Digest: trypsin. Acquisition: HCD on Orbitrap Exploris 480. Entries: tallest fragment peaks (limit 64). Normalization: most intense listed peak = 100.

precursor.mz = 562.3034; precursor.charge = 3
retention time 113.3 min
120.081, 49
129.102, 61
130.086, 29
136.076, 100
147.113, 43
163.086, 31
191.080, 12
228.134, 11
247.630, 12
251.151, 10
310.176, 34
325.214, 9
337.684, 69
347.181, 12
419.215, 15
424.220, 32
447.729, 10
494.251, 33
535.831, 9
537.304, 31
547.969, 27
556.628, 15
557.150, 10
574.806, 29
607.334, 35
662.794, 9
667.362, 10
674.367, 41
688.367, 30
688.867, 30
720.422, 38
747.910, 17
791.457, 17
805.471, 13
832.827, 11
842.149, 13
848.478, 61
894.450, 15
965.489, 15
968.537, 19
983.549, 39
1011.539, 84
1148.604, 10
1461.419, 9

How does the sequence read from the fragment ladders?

The precursor has m/z 562.3034 and charge 3+, which gives a neutral mass of 1683.888 Da.

The y series is read from the C-terminus and starts from water plus a proton (19.018):
y1 147.113: +128.095 = K
y2 310.176: +163.063 = Y
y3 424.220: +114.044 = N
y4 537.304: +113.084 = L/I
y5 674.367: +137.063 = H
y7 894.450: +220.083 = tentatively G + Y, order unknown
y8 965.489: +71.039 = A
From the last y ion to the intact peptide (MH+): 719.41 = a gap (residues unknown)

b series, reading in from the N-terminus, initial value a proton (1.007):
b1 191.080: +190.073 = F with the terminal +43.01
b3 494.251: +303.171 = tentatively F + R, order unknown
b4 607.334: +113.083 = L/I
b5 720.422: +113.088 = L/I
b6 791.457: +71.035 = A
b7 848.478: +57.021 = G
b8 1011.539: +163.061 = Y
b9 1148.604: +137.065 = H

That gives (carb)-F<303.171>LLAGYHLNYK; these steps do not settle the rest. I and L are not distinguished.

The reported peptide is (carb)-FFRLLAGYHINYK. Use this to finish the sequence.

- FR: calculated 303.170, observed 303.171
Its calculated mass is 1683.889 Da, and the precursor gives 1683.888.

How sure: 85%
Labelled peaks: y1 = 147.113, y2 = 310.176, y3 = 424.220, y4 = 537.304, y5 = 674.367, y5++ = 337.684, y6++ = 419.215, y7 = 894.450, y7++ = 447.729, y8 = 965.489, y12++ = 747.910, b1 = 191.080, b3 = 494.251, b3++ = 247.630, b4 = 607.334, b5 = 720.422, b6 = 791.457, b7 = 848.478, b8 = 1011.539, b9 = 1148.604, b9++ = 574.806, b11++ = 688.367, y1-H2O = 129.102, y1-NH3 = 130.086, a1 = 163.086, a8 = 983.549, precursor-NH3+++ = 556.628, internal IN = 228.134, internal HI = 251.151, imm F = 120.081, imm Y = 136.076, b11++ isotope = 688.867